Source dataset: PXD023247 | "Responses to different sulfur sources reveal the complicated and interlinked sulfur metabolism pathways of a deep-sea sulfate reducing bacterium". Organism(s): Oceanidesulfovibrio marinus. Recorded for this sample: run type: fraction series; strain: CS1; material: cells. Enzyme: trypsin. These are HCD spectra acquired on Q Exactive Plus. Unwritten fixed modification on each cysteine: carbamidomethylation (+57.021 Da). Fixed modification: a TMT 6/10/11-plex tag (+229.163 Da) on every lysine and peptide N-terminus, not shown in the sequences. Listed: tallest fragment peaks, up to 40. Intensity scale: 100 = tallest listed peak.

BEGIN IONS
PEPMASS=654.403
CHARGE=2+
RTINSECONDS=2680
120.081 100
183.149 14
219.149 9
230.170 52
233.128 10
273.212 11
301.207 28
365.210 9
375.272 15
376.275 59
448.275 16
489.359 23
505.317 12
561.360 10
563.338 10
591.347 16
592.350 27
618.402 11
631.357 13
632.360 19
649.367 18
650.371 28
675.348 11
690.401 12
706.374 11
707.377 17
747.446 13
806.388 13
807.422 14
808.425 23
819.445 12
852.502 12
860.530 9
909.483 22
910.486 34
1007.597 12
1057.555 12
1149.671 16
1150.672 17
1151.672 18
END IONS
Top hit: AFLEELK
Confidence in the match: secure
Modifications: only the fixed ones
Formula: C56[13C]8H104N10[15N]2O16
Share of listed intensity explained: 47%
Bond coverage: 6 of 6
Source protein: Methylenetetrahydrofolate reductase (metF, A0A6P1ZMM6)
Organism: Oceanidesulfovibrio marinus
Precursor neutral mass: 1306.791 Da
Peaks accounted for: immonium F 120.081, whole tag 230.170, a1 273.212, b1 301.207, y1 376.275, b2 448.275, y2 489.359, b3 561.360, y3 618.402, b4 690.401, y4 747.446, b5 819.445, y5 860.530, y6 1007.597
Further peaks fit a co-eluting peptide: GYLSPYFVTDSEK (3+), giving y2 505.317, b3 563.338, y3 592.350, b4 650.371, y4 707.377, y5 808.425, b6 910.486, b7 1057.555